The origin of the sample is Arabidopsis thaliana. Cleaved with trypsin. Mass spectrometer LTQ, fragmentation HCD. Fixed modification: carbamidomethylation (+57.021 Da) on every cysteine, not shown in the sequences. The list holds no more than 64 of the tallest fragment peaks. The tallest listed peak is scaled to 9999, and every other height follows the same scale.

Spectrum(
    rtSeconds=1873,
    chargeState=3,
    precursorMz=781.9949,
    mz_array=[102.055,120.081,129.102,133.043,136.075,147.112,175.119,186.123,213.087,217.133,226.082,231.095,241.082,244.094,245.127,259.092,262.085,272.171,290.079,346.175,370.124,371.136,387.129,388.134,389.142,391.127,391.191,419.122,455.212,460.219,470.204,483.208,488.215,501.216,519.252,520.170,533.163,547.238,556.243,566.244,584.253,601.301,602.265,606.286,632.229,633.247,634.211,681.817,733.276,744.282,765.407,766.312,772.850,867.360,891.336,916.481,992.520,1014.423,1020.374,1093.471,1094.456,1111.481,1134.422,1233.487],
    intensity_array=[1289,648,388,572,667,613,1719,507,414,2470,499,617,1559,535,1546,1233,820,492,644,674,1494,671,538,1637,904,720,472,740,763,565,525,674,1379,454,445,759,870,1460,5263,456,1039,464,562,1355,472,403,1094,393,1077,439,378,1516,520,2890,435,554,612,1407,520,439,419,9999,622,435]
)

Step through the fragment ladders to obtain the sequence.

The uncharged mass of the precursor at m/z 781.9949 (3+) is 2342.963 Da.

y ladder, read from the C-terminal end, beginning with water plus a proton (19.018):
y1 175.119: +156.101 = R
y3 391.191: +216.072 = a gap that may be D + T, or E + S (this step gives no order)
y4 519.252: +128.061 = Q
y5 606.286: +87.034 = S
y6 766.312: +160.026 = C(+57.02)
y7 867.360: +101.048 = T
y8 1014.423: +147.063 = F
y9 1111.481: +97.058 = P
MH+ - last y ion: 1232.49 = a gap (residues unknown)

Take a proton (1.007) as the start and read the b series from the N-terminus:
b2 259.092: +258.085 = maybe E + E
b3 388.134: +129.042 = E
b4 501.216: +113.082 = L/I
b5 602.265: +101.049 = T
b7 891.336: +289.071 = a gap that may be C(+57.02) + E (this step gives no order)
b8 1020.374: +129.038 = E
b9 1134.422: +114.048 = N
b10 1233.487: +99.065 = V

Reading, N- to C-terminus: [258.085 Da]ELT[289.071 Da]ENVPFTCSQ[216.072 Da]R (unresolved stretches are given as masses). Each L may be isoleucine.

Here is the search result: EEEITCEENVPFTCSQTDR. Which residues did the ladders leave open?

258.085 = EE (calculated 258.085)
289.071 = C[Carbamidomethyl]E (calculated 289.073)
216.072 = TD (calculated 216.075)
Its calculated mass is 2342.963 Da, and the precursor gives 2342.963.

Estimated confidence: 0.99
Identified fragments:
  1111.481 y9+
  556.243 y9++
  867.360 y7+
  217.133 int(PF-CO)
  175.119 y1+
  388.134 b3+
  241.082 b2-H2O+
  245.127 int(PF)
  766.312 y6+
  370.124 b3-H2O+
  547.238 y9-H2O++
  1014.423 y8+
  606.286 y5+
  102.055 a1+
  259.092 b2+
  584.253 b5-H2O+
  533.163 int(CEEN)
  262.085 int(TC)
  520.170 int(TCEE)
  419.122 int(CEE)
  391.127 int(TCE)
  346.175 int(PFT)
  483.208 b4-H2O+
  120.081 imm(F)
  290.079 int(CE)
  1134.422 b9+
  231.095 a2+
  133.043 imm(C(cam))
  602.265 b5+
  244.094 int(EN)
  1020.374 b8+
  226.082 int(EN-H2O)
  391.191 y3+
  501.216 b4+
  519.252 y4+
  744.282 b6-H2O+
  1093.471 y9-H2O+
  1233.487 b10+
  891.336 b7+
  1094.456 y9-NH3+